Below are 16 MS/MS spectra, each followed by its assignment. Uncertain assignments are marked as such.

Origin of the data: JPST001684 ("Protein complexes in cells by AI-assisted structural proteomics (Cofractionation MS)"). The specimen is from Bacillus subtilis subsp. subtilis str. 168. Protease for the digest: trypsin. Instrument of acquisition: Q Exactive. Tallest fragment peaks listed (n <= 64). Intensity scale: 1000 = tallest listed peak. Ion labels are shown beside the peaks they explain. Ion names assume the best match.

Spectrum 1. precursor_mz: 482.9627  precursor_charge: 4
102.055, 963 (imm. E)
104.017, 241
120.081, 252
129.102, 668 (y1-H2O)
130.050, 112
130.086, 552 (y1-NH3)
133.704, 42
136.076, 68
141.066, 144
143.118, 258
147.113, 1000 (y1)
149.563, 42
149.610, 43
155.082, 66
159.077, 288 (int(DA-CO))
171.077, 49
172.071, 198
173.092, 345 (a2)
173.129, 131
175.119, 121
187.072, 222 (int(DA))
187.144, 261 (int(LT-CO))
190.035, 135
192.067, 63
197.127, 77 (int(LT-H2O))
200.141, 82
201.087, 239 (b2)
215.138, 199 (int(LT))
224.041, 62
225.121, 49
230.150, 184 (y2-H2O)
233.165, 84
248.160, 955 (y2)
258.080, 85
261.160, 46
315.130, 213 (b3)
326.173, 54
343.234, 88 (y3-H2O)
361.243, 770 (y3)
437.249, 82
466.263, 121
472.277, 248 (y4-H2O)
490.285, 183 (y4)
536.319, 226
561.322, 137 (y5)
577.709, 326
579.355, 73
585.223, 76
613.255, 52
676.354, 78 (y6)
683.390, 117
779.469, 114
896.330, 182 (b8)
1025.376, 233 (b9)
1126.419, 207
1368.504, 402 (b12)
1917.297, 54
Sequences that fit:
- AENLEVSDEEVDAELTK with a calcium ion in place of two protons (+37.947 Da) (unlocalised) (90%)

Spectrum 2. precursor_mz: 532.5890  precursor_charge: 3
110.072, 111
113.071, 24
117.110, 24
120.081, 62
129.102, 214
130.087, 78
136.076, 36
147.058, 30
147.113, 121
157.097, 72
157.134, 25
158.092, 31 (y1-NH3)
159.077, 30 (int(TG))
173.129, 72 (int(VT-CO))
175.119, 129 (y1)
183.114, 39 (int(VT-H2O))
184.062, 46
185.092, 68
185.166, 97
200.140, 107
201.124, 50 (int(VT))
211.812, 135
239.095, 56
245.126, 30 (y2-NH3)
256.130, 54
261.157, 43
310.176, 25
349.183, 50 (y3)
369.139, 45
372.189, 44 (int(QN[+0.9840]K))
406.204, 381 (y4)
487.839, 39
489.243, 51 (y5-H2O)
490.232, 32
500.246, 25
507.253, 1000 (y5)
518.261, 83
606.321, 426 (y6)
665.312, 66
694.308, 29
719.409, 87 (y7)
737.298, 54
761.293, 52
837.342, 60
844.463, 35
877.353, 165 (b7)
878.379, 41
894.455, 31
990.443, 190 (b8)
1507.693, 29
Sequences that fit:
- MEQN[+0.9840]KC[+71.0371]ALVTGSSR (75%)
- MEQ[+0.9840]NKC[+71.0371]ALVTGSSR (15%)

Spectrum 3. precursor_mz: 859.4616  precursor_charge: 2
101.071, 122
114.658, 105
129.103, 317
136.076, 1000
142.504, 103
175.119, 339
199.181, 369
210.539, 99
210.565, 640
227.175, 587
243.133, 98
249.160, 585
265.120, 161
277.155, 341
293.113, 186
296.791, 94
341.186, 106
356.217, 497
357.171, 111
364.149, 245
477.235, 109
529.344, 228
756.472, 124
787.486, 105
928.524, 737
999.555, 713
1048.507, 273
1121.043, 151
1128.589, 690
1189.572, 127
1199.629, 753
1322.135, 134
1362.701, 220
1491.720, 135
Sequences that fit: no reliable match

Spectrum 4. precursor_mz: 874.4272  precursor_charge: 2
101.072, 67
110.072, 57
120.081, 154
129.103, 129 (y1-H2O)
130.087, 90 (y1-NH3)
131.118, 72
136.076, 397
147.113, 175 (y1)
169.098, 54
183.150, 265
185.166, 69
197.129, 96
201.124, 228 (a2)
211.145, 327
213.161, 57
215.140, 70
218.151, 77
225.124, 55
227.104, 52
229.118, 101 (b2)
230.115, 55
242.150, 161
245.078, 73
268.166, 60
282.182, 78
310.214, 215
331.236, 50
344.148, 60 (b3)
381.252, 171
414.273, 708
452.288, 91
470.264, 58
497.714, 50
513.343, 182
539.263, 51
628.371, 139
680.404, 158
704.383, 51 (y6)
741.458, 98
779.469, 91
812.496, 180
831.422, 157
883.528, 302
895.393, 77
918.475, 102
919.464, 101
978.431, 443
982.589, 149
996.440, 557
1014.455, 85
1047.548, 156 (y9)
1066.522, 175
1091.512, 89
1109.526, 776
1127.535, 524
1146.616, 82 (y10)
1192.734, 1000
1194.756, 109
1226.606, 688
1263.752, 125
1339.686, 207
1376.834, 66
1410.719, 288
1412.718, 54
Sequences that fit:
- DIDEEVETLAELTE[Methyl]K (20%)
- DIDEEVETLAE[Methyl]LTEK (20%)
Positional isomers that this scan does not fully resolve.

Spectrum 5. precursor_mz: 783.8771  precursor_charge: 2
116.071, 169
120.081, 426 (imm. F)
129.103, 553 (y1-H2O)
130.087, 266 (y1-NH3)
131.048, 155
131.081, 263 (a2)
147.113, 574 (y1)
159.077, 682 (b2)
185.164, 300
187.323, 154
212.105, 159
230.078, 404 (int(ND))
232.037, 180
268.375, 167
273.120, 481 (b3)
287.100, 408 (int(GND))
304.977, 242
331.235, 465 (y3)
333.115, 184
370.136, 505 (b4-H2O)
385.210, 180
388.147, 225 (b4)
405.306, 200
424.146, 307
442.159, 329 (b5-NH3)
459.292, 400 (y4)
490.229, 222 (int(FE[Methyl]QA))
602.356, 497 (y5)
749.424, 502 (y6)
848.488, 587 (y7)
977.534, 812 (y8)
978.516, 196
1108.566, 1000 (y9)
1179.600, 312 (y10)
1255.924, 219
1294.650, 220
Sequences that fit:
- TGNDAMEVFE[Methyl]QALK (90%)

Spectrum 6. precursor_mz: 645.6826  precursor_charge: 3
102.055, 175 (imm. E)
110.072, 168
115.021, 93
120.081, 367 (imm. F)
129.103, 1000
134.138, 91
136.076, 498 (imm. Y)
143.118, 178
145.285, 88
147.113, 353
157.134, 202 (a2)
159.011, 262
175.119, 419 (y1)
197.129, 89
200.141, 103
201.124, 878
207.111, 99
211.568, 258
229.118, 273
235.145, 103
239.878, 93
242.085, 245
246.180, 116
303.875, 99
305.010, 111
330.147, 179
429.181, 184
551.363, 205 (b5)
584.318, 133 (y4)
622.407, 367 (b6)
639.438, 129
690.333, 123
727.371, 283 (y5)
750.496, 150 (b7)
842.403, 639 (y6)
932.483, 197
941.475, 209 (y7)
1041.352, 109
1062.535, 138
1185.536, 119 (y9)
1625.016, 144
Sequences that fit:
- ALRPIAKDEVDE[Methyl]YFVR (90%)

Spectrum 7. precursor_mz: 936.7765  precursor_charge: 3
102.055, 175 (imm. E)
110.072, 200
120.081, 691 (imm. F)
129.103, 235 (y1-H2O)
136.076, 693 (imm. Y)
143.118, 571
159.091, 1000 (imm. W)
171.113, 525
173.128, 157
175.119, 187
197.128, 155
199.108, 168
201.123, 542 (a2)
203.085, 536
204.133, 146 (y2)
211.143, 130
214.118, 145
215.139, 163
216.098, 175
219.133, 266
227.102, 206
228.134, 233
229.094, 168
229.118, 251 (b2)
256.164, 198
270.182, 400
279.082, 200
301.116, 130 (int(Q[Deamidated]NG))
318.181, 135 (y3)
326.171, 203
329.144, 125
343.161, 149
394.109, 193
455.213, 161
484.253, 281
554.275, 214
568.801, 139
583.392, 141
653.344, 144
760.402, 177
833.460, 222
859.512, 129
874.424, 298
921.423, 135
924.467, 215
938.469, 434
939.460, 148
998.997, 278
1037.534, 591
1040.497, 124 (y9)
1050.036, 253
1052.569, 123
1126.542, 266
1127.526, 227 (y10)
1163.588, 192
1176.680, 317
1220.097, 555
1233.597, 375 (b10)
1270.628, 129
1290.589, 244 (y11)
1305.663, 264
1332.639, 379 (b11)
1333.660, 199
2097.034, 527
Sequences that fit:
- DLENFRVPFDVWYSETSLYQ[Deamidated]NGK (50%)
- DLENFRVPFDVWYSETSLYQN[Deamidated]GK (30%)
Positional isomers that this scan does not fully resolve.

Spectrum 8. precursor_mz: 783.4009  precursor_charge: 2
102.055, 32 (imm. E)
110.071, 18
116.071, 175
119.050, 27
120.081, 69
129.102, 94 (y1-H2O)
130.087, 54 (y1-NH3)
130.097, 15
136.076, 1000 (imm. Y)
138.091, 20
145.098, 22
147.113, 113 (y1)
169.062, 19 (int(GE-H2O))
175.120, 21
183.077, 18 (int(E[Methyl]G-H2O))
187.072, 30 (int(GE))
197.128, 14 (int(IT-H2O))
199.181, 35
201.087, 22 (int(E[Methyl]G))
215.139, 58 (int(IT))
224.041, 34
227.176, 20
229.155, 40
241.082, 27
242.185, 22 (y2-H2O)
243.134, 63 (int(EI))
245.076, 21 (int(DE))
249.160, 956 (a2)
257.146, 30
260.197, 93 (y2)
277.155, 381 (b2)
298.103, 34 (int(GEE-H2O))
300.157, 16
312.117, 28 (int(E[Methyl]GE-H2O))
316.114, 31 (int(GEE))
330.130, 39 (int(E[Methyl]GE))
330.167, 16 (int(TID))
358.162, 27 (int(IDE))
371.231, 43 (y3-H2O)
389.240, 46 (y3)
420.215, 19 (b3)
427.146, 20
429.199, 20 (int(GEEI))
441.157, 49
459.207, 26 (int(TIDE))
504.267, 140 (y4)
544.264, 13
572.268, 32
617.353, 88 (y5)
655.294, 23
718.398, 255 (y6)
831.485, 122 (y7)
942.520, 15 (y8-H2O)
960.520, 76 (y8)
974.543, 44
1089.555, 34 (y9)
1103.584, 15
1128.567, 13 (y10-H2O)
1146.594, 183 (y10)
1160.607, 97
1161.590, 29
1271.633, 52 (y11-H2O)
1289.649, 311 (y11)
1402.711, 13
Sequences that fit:
- YLE[Methyl]GEEITIDELK (85%)

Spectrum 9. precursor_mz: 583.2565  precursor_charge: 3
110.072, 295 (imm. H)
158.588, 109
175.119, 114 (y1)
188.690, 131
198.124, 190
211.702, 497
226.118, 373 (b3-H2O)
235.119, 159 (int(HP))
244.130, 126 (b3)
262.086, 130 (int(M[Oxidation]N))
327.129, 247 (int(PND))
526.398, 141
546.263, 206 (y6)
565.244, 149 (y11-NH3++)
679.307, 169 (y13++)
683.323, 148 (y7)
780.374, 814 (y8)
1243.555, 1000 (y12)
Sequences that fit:
- GSVM[Oxidation]NPNDHPHGGGE[Methyl]GR (35%)

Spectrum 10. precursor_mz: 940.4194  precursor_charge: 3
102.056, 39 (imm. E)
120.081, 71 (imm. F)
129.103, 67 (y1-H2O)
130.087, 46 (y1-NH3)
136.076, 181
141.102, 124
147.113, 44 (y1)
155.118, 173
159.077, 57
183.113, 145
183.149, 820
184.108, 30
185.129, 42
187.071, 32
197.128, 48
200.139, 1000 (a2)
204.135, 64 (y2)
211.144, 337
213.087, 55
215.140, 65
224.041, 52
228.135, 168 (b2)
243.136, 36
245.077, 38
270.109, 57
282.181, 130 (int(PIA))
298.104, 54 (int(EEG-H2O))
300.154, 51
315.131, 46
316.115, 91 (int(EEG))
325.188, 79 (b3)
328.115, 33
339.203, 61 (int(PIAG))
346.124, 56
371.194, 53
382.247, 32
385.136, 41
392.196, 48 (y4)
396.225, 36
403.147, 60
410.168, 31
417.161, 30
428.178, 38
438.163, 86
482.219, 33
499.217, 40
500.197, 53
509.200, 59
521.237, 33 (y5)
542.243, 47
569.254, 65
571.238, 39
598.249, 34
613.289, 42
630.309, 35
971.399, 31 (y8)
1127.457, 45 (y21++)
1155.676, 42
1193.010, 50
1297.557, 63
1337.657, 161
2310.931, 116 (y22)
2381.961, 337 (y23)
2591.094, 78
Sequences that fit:
- NIPIAGAAGDQQSALFGQAC[Propionamide]FEEGMGK with a calcium ion in place of two protons (+37.947 Da); the site is not settled (40%)

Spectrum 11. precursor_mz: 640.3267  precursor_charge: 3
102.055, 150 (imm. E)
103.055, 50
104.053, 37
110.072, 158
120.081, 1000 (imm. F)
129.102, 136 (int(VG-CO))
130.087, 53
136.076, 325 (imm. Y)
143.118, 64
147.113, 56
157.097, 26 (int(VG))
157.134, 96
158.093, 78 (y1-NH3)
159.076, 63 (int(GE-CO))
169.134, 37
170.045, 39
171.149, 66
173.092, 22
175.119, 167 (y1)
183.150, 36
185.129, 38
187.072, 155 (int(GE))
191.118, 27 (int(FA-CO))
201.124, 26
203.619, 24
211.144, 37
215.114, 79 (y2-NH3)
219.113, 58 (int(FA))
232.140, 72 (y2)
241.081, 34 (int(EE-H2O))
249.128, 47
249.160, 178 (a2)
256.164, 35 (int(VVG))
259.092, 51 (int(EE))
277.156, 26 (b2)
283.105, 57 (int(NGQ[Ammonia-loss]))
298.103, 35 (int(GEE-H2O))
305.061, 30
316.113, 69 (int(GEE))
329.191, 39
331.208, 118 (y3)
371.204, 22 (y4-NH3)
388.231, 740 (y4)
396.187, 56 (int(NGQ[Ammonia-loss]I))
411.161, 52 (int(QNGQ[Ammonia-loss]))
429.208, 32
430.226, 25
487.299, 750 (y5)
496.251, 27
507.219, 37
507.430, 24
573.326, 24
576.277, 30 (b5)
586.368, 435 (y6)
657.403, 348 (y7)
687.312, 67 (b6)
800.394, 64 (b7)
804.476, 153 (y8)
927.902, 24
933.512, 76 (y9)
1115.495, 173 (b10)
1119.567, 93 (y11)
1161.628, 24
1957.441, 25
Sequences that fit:
- LYQNGQ[Ammonia-loss]IGEEFAVVGVGR (60%)
- LYQN[Ammonia-loss]GQIGEEFAVVGVGR (10%)
Positional isomers that this scan does not fully resolve.

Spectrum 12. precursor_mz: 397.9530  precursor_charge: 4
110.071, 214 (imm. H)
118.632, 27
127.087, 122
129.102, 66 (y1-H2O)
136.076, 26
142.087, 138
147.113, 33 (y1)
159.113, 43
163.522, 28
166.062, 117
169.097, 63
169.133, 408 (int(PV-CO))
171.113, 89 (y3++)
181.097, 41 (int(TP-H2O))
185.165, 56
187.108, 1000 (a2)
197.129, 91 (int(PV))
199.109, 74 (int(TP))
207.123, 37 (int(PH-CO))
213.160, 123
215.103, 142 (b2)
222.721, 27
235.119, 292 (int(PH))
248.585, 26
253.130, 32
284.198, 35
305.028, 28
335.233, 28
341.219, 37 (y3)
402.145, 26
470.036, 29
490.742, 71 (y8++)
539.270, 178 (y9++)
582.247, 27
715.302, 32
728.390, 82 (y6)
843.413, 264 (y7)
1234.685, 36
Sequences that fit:
- DVTPVPHN[+0.9840]GC[+71.0371]RPPK (90%)

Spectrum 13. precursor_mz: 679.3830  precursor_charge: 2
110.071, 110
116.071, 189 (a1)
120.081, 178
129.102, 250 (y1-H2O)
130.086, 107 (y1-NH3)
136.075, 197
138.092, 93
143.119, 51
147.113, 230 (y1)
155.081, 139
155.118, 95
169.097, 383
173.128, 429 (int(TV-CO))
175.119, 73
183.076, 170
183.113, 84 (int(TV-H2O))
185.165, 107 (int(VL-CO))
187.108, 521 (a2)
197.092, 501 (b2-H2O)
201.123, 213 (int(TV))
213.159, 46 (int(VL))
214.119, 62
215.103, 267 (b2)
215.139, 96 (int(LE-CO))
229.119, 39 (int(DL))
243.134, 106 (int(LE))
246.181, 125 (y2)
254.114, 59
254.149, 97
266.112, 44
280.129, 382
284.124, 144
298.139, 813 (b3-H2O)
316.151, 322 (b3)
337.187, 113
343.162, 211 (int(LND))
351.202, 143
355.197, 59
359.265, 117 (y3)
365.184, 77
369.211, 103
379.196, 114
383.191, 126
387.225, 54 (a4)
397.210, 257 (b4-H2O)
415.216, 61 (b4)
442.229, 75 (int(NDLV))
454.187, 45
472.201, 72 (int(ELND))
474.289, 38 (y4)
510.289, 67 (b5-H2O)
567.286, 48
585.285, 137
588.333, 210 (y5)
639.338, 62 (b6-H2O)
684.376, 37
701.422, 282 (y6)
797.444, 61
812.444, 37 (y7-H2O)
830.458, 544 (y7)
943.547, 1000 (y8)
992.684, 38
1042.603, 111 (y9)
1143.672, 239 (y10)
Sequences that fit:
- E[Methyl]ATVLELNDLVK (90%)

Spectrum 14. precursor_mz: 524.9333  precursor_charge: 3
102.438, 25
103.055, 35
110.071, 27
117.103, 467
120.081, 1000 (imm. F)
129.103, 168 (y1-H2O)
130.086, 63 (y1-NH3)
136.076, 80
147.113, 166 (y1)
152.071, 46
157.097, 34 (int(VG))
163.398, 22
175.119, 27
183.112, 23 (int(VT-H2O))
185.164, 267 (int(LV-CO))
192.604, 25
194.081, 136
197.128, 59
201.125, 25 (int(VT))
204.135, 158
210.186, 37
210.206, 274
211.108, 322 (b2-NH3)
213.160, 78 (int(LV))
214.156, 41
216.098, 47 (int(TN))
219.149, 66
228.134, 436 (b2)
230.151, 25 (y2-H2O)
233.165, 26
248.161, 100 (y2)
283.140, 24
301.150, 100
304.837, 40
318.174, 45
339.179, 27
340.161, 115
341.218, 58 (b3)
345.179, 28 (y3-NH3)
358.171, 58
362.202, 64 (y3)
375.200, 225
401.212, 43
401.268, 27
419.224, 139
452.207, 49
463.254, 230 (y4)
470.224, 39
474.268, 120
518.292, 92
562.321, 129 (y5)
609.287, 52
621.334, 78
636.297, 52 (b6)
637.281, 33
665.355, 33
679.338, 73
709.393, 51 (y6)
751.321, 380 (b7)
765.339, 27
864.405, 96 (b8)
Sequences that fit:
- VQLVGDDLFVTNTK and an aluminium ion in place of three protons (+23.958 Da), position not fixed by the fragments (90%)

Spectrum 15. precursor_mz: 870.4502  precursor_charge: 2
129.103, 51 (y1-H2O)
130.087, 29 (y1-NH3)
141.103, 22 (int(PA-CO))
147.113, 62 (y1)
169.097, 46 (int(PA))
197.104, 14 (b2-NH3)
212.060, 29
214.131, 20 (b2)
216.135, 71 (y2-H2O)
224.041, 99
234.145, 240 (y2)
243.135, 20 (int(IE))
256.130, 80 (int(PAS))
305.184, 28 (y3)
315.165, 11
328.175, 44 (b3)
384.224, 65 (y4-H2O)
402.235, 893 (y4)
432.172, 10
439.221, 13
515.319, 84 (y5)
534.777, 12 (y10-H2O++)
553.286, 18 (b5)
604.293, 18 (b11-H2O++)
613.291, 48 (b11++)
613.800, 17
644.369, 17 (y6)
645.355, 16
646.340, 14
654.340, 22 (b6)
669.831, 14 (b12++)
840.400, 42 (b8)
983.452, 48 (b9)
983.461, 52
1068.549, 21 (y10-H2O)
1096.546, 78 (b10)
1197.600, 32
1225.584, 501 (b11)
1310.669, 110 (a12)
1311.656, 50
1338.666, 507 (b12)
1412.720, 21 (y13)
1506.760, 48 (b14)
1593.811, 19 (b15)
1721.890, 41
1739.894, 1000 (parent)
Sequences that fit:
- GRNPQTGEE[Methyl]IEIPASK (85%)

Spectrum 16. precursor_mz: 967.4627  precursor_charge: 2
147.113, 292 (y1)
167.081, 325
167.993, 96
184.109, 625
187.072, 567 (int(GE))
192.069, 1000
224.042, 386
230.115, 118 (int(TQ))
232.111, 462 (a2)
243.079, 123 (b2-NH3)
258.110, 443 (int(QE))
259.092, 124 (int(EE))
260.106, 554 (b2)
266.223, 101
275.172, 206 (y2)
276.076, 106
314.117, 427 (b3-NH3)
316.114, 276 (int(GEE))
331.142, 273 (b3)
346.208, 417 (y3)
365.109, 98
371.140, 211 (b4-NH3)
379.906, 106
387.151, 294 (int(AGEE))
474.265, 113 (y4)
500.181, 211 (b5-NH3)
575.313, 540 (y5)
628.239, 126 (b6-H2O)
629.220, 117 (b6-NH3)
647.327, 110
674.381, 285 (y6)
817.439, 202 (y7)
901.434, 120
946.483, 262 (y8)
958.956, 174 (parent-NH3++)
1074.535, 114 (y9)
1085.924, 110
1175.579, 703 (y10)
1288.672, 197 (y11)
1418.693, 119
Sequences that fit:
- QMAGEEITQEE[Methyl]VTQAQK (85%)